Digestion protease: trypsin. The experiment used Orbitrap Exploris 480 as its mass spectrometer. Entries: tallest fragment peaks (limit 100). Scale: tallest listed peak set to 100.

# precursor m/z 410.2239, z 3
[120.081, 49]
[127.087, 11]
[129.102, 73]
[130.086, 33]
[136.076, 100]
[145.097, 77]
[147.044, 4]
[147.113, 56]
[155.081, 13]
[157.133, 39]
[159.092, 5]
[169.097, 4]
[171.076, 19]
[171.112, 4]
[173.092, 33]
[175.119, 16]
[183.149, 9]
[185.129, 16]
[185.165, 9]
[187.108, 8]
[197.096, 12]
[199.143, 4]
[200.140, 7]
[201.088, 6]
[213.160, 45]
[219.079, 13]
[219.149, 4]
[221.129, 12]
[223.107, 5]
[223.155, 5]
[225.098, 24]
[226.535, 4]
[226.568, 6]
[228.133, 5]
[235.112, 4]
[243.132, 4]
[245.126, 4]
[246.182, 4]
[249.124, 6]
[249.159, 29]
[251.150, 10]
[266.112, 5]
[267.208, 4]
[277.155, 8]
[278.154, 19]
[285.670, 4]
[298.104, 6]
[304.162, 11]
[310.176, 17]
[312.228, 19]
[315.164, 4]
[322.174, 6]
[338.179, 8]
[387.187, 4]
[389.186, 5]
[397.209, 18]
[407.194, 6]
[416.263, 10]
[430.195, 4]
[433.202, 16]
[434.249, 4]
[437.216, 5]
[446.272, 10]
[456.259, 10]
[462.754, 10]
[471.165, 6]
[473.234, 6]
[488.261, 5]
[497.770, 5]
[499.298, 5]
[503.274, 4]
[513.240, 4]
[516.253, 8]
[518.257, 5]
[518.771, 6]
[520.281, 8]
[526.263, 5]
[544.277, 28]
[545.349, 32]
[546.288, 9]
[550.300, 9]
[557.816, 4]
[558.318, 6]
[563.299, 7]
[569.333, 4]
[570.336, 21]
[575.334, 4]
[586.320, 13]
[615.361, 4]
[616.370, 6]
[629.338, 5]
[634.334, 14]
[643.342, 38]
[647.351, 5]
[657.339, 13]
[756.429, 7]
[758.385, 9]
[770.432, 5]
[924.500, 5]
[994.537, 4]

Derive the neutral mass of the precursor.
The calculation (m/z − 1.00728) × 3 returns 1227.650 Da.

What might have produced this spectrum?
AKDTGLVFSYK
Confidence: 99%

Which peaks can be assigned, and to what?
120.08: immonium F
129.10: y1-H2O
130.09: y1-NH3
136.08: immonium Y
147.11: y1
200.14: b2
310.18: y2
315.16: b3
322.17: y5^2
387.19: internal DTGL
397.21: y3
473.23: b5
526.26: y4-H2O
544.28: y4
586.32: b6
643.34: y5
756.43: y6

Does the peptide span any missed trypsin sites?
No cut occurred after K2, so the count is 1.

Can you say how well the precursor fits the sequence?
Theoretical m/z 410.2239; mass error -0.1 ppm.

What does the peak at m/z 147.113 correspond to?
m/z 147.113 = y1; the last residue (K), charge 1+.

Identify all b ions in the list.
b2, b3, b5 and b6.